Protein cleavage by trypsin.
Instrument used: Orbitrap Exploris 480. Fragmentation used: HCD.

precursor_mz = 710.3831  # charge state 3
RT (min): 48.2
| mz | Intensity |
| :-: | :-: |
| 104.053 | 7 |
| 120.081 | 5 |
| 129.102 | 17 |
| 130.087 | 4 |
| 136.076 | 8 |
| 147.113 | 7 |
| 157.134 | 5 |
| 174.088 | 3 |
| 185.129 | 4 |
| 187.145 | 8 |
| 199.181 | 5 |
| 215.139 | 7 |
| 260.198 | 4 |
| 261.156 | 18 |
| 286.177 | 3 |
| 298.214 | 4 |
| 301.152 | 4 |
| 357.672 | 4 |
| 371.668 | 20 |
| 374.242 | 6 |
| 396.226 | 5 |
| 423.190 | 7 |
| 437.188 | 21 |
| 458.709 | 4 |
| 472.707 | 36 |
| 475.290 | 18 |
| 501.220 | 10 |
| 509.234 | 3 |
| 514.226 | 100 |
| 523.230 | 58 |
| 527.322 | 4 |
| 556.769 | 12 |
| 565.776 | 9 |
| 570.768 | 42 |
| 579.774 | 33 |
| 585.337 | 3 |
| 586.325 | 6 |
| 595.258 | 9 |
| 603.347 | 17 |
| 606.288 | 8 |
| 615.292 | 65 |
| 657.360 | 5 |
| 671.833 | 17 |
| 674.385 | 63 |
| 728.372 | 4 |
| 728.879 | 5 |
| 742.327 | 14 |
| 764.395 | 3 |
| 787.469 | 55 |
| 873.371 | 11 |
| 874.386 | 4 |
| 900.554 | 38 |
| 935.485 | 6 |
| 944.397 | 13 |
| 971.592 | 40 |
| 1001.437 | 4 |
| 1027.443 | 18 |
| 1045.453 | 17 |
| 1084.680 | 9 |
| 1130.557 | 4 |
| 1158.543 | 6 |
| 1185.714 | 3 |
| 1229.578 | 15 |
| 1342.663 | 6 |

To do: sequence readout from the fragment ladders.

Taking the precursor at m/z 710.3831 with its charge of 3+, we get a neutral mass of 2128.127 Da.

Take water plus a proton (19.018) as the start and read the y series from the C-terminus:
y1 147.113: +128.095 = K
y2 261.156: +114.043 = N
y3 374.242: +113.086 = L/I
y4 475.290: +101.048 = T
y5 603.347: +128.057 = Q
y6 674.385: +71.038 = A
y7 787.469: +113.084 = L/I
y8 900.554: +113.085 = L/I
y9 971.592: +71.038 = A
y10 1084.680: +113.088 = L/I
y11 1185.714: +101.034 = T
What is left from the last y ion to MH+: 943.42 = an unassigned stretch

b ions in order from the N-terminus, measured from a proton (1.007):
b 595.258: +594.251 = an unassigned stretch
b 742.327: +147.069 = F
b 873.371: +131.044 = M
b 1045.453: +172.082 = a gap, perhaps A + T
b 1158.543: +113.090 = L/I
b 1229.578: +71.035 = A
b 1342.663: +113.085 = L/I

From b 873.371, y 1185.714 and the neutral mass: 71.06 = A

Combined: [gap 594.251]FMATLALLAQTLNK. These steps give only the mass of each gap. L = Leu or Ile.

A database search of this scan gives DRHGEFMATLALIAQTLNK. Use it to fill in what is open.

594.251 = DRHGE (calculated 594.251)
Whole peptide: calculated 2128.110 Da, measured 2128.127.

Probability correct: 0.99
Peak assignments: immonium M at 104.053, immonium F at 120.081, y1-H2O at 129.102, y1-NH3 at 130.087, y1 at 147.113, internal LA-CO at 157.134, internal LA at 185.129, internal TL-CO at 187.145, internal TL at 215.139, y2 at 261.156, internal ATL at 286.177, internal LAL at 298.214, internal AQT at 301.152, b6^2 at 371.668, y3 at 374.242, b7^2 at 437.188, b8^2 at 472.707, y4 at 475.290, b9-H2O^2 at 514.226, b9^2 at 523.230, b10-H2O^2 at 570.768, b10^2 at 579.774, y5-H2O at 585.337, y5-NH3 at 586.325, b5 at 595.258, y5 at 603.347, b11-H2O^2 at 606.288, b11^2 at 615.292, y6-NH3 at 657.360, b12^2 at 671.833, y6 at 674.385, b13^2 at 728.372, b13^2 isotope at 728.879, b6 at 742.327, y7 at 787.469, b7 at 873.371, y8 at 900.554, y9 at 971.592, b9-H2O at 1027.443, b9 at 1045.453, y10 at 1084.680, b10 at 1158.543, y11 at 1185.714, b11 at 1229.578, b12 at 1342.663